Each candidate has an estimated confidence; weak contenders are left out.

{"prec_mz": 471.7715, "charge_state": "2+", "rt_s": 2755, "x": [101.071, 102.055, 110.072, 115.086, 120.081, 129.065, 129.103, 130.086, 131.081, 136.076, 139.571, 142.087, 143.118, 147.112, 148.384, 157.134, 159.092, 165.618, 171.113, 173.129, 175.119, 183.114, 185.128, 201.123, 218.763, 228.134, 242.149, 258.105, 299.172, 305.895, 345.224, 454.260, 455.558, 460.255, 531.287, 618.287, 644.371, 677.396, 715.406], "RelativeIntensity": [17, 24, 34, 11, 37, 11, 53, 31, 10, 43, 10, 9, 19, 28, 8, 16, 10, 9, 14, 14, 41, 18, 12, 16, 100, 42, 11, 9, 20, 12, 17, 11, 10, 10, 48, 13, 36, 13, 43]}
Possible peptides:
1. GAVAIADAVR - very strong
Explained intensity: 33% | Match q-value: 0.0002 | From protein: Ran GTPase-activating protein 1 (Rangap1, P46061) | Location: 280-289 | Protein's organism: Mus musculus | Observed mass: 941.528 Da | Stretches of unproven order: G1-A2, A8-V9
Explained peaks: 175.12 y1, 345.22 y3, 460.26 y4, 531.29 y5, 644.37 y6, 715.41 y7, 129.07 b2, 228.13 b3, 299.17 b4, 101.07 a2, 242.15 internal AVA

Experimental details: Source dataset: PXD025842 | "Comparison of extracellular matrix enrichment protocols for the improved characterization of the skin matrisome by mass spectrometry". Species of origin: Mus musculus. Cleaved with trypsin. The mass spectrometer used for acquisition was Q Exactive HF.